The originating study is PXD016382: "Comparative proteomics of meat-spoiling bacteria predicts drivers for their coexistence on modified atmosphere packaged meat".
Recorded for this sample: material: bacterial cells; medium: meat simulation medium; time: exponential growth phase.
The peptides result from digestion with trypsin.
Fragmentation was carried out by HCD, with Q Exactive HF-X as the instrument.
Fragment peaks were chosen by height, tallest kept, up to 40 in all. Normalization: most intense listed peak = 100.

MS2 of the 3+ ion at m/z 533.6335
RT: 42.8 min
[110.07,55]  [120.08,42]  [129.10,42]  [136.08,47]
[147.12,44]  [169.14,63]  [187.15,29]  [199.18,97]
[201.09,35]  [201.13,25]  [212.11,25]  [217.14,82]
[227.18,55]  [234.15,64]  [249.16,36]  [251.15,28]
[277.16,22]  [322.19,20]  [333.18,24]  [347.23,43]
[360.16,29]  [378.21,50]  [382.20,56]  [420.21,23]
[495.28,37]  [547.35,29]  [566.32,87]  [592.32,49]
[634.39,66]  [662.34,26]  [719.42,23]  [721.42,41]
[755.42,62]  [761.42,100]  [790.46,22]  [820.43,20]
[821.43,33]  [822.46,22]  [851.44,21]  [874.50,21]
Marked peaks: {"y1": 147.12, "y2": 234.15, "y3": 347.23, "y5": 547.35, "y6": 634.39, "y7": 721.42, "b3": 382.20, "b4": 495.28, "b5": 566.32, "y1-H2O": 129.10, "a2": 217.14, "int. HLA": 322.19, "imm(H)": 110.07}
Best candidate: MIHLAPNTSSSIISK
ID confidence: confident
Theoretical neutral mass: 1597.8498 Da
Precursor error: +18.0 ppm
Explained intensity: 39%
Bonds covered: 9 of 14
Protein: Fe-S cluster assembly protein SufB (sufB, A0A1D2KL64)
Protein positions: 331-345
Taxon: Brochothrix thermosphacta
Order not shown by the fragments: M1-H3, P6-T8, S11-I12